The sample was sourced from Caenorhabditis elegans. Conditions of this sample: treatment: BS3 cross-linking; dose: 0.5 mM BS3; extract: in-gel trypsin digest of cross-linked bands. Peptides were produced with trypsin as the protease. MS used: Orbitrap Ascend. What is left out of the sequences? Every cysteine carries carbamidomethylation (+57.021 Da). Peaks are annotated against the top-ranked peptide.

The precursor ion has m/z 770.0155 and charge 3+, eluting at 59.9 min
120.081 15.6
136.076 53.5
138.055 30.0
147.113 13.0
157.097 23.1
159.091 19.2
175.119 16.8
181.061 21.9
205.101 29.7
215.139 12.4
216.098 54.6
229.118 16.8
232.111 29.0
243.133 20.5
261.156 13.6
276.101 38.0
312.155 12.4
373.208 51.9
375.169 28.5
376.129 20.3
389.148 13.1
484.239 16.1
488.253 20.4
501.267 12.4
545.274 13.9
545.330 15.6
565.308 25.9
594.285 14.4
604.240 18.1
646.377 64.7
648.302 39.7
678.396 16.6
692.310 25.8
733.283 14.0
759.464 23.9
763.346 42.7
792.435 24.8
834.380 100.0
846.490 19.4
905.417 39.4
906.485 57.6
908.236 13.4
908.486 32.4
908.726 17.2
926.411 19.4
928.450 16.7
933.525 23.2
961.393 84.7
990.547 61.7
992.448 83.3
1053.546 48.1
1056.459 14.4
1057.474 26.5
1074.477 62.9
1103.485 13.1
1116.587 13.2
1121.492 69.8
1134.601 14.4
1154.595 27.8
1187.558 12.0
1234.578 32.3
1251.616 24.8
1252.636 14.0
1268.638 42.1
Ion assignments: 147.113 = y1; 159.091 = immonium W; 205.101 = a2; 373.208 = y3; 484.239 = y4-NH3; 501.267 = y4; 604.240 = b6; 648.302 = y5; 733.283 = b7; 834.380 = y6; 905.417 = y7; 928.450 = y8-CH4SO; 961.393 = b9; 992.448 = y8; 1056.459 = b10-H2O; 1074.477 = b10; 1103.485 = y9-H2O; 1121.492 = y9; 1187.558 = b11; 1234.578 = y10
Candidate peptides:
1. TMADNAELDIIESAWM[Oxidation]QPEK (90%)
Chemical formula: C98H154N24O36S2 | Calculated mass: 2307.0399 Da | Error: -6.6 ppm | Intensity explained: 39% | Bond coverage: 12 of 19 | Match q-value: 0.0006 | From protein: Chromosome condensation protein dpy-27 (dpy-27, P48996) | Location: 1045-1064 | Organism: Caenorhabditis elegans